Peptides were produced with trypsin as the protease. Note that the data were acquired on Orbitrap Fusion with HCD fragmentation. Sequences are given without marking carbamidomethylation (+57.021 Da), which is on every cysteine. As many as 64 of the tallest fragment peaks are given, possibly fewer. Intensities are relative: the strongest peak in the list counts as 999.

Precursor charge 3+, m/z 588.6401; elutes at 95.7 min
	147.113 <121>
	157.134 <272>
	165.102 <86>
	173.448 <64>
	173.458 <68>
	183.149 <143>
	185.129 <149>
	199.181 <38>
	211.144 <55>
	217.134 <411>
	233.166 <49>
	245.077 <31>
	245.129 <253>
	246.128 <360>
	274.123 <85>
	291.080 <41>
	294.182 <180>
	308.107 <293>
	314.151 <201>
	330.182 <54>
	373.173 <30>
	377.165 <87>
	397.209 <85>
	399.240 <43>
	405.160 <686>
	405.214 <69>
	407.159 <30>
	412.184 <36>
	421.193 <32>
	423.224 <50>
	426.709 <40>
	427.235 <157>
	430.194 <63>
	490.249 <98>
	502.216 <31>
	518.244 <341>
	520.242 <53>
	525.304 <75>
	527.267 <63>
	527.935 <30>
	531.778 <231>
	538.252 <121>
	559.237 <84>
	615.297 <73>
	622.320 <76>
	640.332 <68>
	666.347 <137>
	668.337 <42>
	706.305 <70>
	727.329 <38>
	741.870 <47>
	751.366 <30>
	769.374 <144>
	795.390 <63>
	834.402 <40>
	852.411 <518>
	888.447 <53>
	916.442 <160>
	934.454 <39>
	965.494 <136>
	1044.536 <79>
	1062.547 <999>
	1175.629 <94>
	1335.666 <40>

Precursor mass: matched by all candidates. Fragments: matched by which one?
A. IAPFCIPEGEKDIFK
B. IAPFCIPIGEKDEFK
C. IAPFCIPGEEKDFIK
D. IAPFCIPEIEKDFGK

B, i.e. IAPFCIPIGEKDEFK.

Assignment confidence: 99%
Labelled peaks:
* 1062.547 = y9
* 405.160 = int PFC
* 852.411 = y7
* 217.134 = int PF-28
* 246.128 = int CI-28
* 518.244 = int PFCI
* 308.107 = int FC
* 157.134 = a2
* 245.129 = int PF
* 531.778 = y9^2
* 294.182 = y2
* 185.129 = b2
* 183.149 = int IP-28
* 666.347 = y5
* 965.494 = y8
* 538.252 = y4
* 147.113 = y1
* 1175.629 = y10
* 274.123 = int CI
* 397.209 = int PIGE
* 1044.536 = y9-18
* 525.304 = int PIGEK
* 615.297 = int PFCIP
* 405.214 = y3-18
* 640.332 = int PIGEKD
* 795.390 = y6
* 527.267 = y13^3
* 430.194 = int GEKD
* 211.144 = int IP
* 520.242 = y4-18
* 423.224 = y3
* 741.870 = y12^2
* 668.337 = y11^2
* 834.402 = y7-18
* 1335.666 = y11
* 426.709 = y7^2
* 421.193 = int FCI
* 502.216 = int EKDE
* 245.077 = int DE
* 373.173 = int EKD